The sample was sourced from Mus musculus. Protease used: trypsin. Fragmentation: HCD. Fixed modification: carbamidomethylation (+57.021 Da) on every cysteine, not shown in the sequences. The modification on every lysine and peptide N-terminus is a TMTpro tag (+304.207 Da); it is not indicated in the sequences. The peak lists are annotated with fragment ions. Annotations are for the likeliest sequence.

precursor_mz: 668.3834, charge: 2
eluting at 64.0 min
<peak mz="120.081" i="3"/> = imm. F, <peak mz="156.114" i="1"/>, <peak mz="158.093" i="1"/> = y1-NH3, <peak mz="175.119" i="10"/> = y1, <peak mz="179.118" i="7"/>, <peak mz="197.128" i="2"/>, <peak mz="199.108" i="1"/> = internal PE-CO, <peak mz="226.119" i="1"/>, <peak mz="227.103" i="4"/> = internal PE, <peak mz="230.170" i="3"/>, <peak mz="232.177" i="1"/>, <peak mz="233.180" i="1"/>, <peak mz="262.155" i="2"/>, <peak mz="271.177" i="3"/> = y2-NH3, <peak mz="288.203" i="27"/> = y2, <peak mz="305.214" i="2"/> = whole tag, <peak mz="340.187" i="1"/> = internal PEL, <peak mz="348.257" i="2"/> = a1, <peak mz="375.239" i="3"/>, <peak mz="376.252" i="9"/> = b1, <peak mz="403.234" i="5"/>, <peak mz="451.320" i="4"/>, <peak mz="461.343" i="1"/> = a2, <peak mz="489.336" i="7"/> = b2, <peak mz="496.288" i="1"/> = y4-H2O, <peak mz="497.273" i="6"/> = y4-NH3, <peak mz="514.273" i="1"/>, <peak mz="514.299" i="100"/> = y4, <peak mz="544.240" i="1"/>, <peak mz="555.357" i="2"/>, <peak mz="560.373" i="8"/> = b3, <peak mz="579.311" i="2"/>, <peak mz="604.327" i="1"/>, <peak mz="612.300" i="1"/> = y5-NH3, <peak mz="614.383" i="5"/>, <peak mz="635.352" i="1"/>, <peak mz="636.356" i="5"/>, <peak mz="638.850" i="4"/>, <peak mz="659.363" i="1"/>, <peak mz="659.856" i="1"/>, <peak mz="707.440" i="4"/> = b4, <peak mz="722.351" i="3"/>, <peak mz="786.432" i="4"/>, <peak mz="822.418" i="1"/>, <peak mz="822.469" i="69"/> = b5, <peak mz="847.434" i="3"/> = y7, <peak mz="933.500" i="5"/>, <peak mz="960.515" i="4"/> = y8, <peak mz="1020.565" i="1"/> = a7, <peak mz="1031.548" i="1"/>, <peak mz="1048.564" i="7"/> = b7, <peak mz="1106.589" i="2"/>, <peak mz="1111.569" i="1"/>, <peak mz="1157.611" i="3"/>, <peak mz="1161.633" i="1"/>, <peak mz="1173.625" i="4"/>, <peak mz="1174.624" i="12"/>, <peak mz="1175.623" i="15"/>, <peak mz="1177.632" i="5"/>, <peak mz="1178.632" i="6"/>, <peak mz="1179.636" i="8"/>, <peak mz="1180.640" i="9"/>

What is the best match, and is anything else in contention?
ALAFDPELR
Confidence: 0.99